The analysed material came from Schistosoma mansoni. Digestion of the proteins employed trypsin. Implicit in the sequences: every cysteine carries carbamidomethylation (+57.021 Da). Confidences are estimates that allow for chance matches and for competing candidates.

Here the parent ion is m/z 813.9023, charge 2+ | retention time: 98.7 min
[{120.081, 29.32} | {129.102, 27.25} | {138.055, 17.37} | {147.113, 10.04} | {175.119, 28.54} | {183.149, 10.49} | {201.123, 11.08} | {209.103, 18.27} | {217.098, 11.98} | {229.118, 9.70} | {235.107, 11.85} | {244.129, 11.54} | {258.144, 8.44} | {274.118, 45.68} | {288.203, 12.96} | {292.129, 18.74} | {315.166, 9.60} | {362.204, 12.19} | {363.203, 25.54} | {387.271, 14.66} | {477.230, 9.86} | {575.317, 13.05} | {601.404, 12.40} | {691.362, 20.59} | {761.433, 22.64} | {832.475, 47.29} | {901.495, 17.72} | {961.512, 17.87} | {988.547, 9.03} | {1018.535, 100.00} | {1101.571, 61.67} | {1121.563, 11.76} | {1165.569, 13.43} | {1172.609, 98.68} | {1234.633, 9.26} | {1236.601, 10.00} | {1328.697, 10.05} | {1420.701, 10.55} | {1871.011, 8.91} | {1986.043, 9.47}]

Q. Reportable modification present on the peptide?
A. Yes. Present: oxidation on M6.

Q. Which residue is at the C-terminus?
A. Arginine, R.

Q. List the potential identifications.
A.
1. FSGVAM(ox)GEACTIVLR, probability 99%

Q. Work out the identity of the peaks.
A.
imm F: 120.081
y(1): 175.119
b(2)-H2O: 217.098
b(2): 235.107
internal SGV: 244.129
b(3)-H2O: 274.118
y(2): 288.203
b(3): 292.129
internal SGVA: 315.166
y(3): 387.271
y(5): 601.404
y(6): 761.433
y(7): 832.475
y(8): 961.512
y(9): 1018.535
y(10)-CH4SO: 1101.571
y(10): 1165.569
y(11)-CH4SO: 1172.609
y(11): 1236.601
y(13)-CH4SO: 1328.697

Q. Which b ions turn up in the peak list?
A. b2 and b3.